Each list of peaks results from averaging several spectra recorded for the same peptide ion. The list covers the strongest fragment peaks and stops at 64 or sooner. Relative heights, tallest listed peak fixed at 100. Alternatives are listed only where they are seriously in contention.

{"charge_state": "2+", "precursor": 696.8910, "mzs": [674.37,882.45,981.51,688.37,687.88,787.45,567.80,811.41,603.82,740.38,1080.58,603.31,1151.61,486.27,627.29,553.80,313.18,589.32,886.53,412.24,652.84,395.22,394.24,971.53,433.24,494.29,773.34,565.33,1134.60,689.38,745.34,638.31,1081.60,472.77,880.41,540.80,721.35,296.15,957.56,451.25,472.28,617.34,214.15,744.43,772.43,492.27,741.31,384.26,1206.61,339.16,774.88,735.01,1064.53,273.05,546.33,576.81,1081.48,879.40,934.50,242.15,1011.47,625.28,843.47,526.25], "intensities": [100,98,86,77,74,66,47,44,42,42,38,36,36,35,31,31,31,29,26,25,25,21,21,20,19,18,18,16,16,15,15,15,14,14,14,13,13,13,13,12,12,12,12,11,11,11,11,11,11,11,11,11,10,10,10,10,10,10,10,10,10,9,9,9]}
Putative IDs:
1) QLAVVAALHEWR | 99%
Chemical formula: C64H101N19O16
Calculated monoisotopic mass: 1391.7674 Da
Bonds covered: 7 of 11
Order taken from the database: Q1-L2, H9-R12
Explained peaks: 214.15 a2, 242.15 b2, 296.15 b3-NH3, 313.18 b3, 384.26 a4, 394.24 b4-H2O, 395.22 b4-NH3, 412.24 b4, 494.29 b5-NH3, 540.80 y9(2+), 565.33 b6-NH3, 567.80 y10-NH3(2+), 627.29 y4, 687.88 precursor-H2O(2+), 688.37 precursor-NH3(2+), 740.38 y5, 811.41 y6, 882.45 y7, 981.51 y8, 1080.58 y9, 1134.60 y10-NH3, 1151.61 y10

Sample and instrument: Taxon: Zea mays. Fragmentation type: CID.